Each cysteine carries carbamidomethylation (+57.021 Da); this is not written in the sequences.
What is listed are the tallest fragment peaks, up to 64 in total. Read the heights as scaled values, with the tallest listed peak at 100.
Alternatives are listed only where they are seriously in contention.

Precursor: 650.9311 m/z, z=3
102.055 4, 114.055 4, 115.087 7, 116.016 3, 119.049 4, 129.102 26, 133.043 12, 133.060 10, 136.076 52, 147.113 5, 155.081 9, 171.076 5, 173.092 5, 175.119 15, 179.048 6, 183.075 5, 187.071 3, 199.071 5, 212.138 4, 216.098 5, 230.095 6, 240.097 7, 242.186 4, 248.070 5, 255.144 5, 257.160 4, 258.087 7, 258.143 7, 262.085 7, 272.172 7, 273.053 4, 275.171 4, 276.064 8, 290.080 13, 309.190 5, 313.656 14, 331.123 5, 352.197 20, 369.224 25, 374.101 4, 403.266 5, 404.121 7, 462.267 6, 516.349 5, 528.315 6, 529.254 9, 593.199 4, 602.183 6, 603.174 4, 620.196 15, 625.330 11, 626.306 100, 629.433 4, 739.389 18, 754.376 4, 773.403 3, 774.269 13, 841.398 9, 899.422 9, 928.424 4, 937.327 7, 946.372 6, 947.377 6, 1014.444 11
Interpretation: CENTDPGYN(deam)CLPCPPR
Estimated probability: 99%
Lower-ranked matches: none in contention
Chemical formula: C79H119N23O29S3
Calculated monoisotopic mass: 1949.7706 Da
Error: +0.4 ppm
Backbone bonds with an ion: 12 of 15
Order taken from the database: C1-E2, T4-D5, P6-G7
Matched peaks: 626.306 y5 | 136.076 immonium Y | 369.224 y3 | 352.197 y3-NH3 | 739.389 y6 | 620.196 b5 | 175.119 y1 | 313.656 y5^2 | 774.269 b7 | 290.080 b2 | 133.043 a1 | 1014.444 y8 | 529.254 y4 | 899.422 y7 | 155.081 int(PG) | 276.064 int(N(deam)C) | 404.121 b3 | 262.085 a2 | 272.172 y2 | 937.327 b8 | 602.183 b5-H2O | 255.144 y2-NH3 | 216.098 int(NT) | 248.070 int(N(deam)C-CO) | 331.123 int(NTD) | 603.174 b5-NH3 | 102.055 immonium E | 593.199 int(PGYN(deam)C)

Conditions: Material from Homo sapiens was analysed. Sample details: strain: HUVEC (primary human umbilical vein endothelial cells); material: cell culture supernatant (secretome); treatment: interleukin-1 beta; method: shotgun LC-MS/MS, Q Exactive. Proteolysis was carried out with trypsin. Dissociation method: HCD.